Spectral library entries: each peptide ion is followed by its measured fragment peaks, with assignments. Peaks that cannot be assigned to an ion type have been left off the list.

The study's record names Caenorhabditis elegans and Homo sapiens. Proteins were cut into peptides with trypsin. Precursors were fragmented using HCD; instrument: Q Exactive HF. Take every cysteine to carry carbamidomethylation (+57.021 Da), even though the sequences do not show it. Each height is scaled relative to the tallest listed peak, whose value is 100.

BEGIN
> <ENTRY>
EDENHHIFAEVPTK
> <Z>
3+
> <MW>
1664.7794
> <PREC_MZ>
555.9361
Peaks
120.081 / 47 = immonium F, 129.103 / 58 = y1-H2O,
130.086 / 35 = y1-NH3, 147.113 / 45 = y1,
171.113 / 18 = int PT-CO, 173.093 / 12 = int AE-CO,
183.076 / 6 = int AE-H2O, 191.118 / 6 = int FA-CO,
199.108 / 18 = int PT, 201.087 / 42 = int AE,
201.123 / 10 = int EV-CO, 217.081 / 8 = a2,
219.113 / 9 = int FA, 227.066 / 14 = b2-H2O,
229.118 / 6 = int EV, 230.149 / 7 = y2-H2O,
245.076 / 8 = b2, 248.160 / 25 = y2,
252.110 / 6 = int NH, 327.203 / 14 = y3-H2O,
345.213 / 100 = y3, 372.639 / 17 = b6-H2O^2,
429.179 / 13 = b7-H2O^2, 444.283 / 16 = y4,
502.714 / 11 = b8-H2O^2, 547.239 / 11 = b9^2,
549.928 / 11 = parent-H2O^3, 573.324 / 5 = y5,
602.756 / 28 = b10-H2O^2, 607.212 / 15 = b5-H2O,
611.758 / 8 = b10^2, 644.363 / 15 = y6,
744.268 / 40 = b6-H2O, 762.282 / 13 = b6,
791.428 / 16 = y7, 857.350 / 10 = b7-H2O,
1204.494 / 8 = b10-H2O
END
Confidence: confident

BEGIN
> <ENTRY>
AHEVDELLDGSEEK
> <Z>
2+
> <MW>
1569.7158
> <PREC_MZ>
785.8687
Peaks
110.072 / 17 = immonium H, 129.103 / 11 = y1-H2O,
130.087 / 7 = y1-NH3, 147.113 / 15 = y1,
181.109 / 23 = a2, 209.104 / 100 = b2,
239.114 / 2 = int HE-CO, 245.077 / 5 = int DE,
249.098 / 2 = int HE-H2O, 258.145 / 10 = y2-H2O,
267.110 / 8 = int HE, 276.156 / 10 = y2,
320.135 / 7 = b3-H2O, 338.146 / 55 = b3,
344.146 / 2 = int EVD, 358.161 / 4 = int DEL,
387.187 / 4 = y3-H2O, 405.197 / 3 = y3,
409.217 / 2 = a4, 437.215 / 10 = b4,
471.245 / 2 = int DELL, 473.189 / 2 = int EVDE,
492.230 / 4 = y4, 531.241 / 3 = y5-H2O,
549.252 / 32 = y5, 552.241 / 6 = b5,
646.267 / 3 = y6-H2O, 664.282 / 14 = y6,
681.281 / 8 = b6, 750.348 / 14 = y13^2,
766.374 / 2 = a7, 776.362 / 2 = b7-H2O,
776.861 / 2 = parent-H2O^2, 777.363 / 11 = y7,
794.368 / 8 = b7, 890.449 / 7 = y8,
907.451 / 4 = b8, 1001.476 / 2 = y9-H2O,
1019.485 / 7 = y9, 1022.471 / 4 = b9,
1134.520 / 14 = y10, 1233.586 / 20 = y11,
1344.617 / 6 = y12-H2O, 1362.626 / 27 = y12
END
Confidence: confident

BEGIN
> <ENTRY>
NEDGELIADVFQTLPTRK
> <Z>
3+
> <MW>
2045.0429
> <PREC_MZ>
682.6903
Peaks
147.113 / 13 = y1, 173.055 / 10 = int DG,
187.072 / 31 = int GE, 187.144 / 9 = int TL-CO,
199.181 / 23 = int LI-CO, 215.139 / 12 = int TL,
216.098 / 67 = a2, 217.082 / 8 = int ED-CO,
226.082 / 33 = b2-H2O, 227.065 / 16 = b2-NH3,
227.176 / 17 = int LI, 243.134 / 15 = int EL,
244.093 / 48 = b2, 245.076 / 8 = int ED,
276.133 / 12 = int FQ, 284.087 / 9 = int EDG-H2O,
286.140 / 14 = int ADV, 300.155 / 46 = int GEL,
302.098 / 67 = int EDG, 342.093 / 11 = b3-NH3,
359.119 / 11 = b3, 399.222 / 8 = int IADV,
415.182 / 36 = int DGEL, 484.288 / 14 = y4-NH3,
495.793 / 9 = y8^2, 501.315 / 100 = y4,
545.322 / 9 = y9^2, 614.400 / 29 = y5,
638.359 / 18 = y11^2, 694.900 / 13 = y12^2,
715.446 / 59 = y6, 826.475 / 10 = y7-NH3,
843.509 / 47 = y7, 990.575 / 65 = y8,
1089.643 / 27 = y9, 1204.673 / 35 = y10,
1275.706 / 72 = y11, 1388.781 / 22 = y12
END
Confidence: confident

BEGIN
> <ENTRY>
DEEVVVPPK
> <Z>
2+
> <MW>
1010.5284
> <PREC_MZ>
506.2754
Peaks
70.066 / 67 = immonium P, 72.082 / 29 = immonium V,
84.045 / 12 = immonium E-H2O, 84.081 / 26 = immonium K-NH3,
88.040 / 9 = a1, 102.055 / 17 = immonium E,
129.102 / 36 = y1-H2O, 130.087 / 21 = y1-NH3,
147.113 / 36 = y1, 217.083 / 41 = a2,
244.166 / 22 = y2, 245.076 / 36 = b2,
341.219 / 100 = y3, 374.118 / 21 = b3,
375.235 / 8 = y7-H2O^2, 473.189 / 9 = b4
END
Confidence: probable

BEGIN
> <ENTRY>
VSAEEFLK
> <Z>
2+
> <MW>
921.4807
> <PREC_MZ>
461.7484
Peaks
72.081 / 100 = immonium V, 84.045 / 8 = immonium E-H2O,
84.081 / 14 = immonium K-NH3, 86.097 / 77 = immonium L/I,
102.055 / 10 = immonium E, 120.081 / 19 = immonium F,
129.102 / 20 = y1-H2O, 130.086 / 11 = y1-NH3,
131.081 / 4 = int SA-CO, 147.113 / 24 = y1,
159.076 / 7 = int SA, 159.113 / 23 = a2,
169.098 / 9 = b2-H2O, 173.092 / 4 = int AE-CO,
187.108 / 20 = b2, 201.087 / 5 = int AE,
259.092 / 5 = int EE, 260.196 / 13 = y2,
288.118 / 4 = int SAE, 330.128 / 8 = int AEE,
406.159 / 5 = int EEF, 407.264 / 7 = y3,
417.163 / 7 = int SAEE, 536.309 / 6 = y4,
665.351 / 6 = y5, 736.394 / 14 = y6,
823.419 / 24 = y7
END
Confidence: confident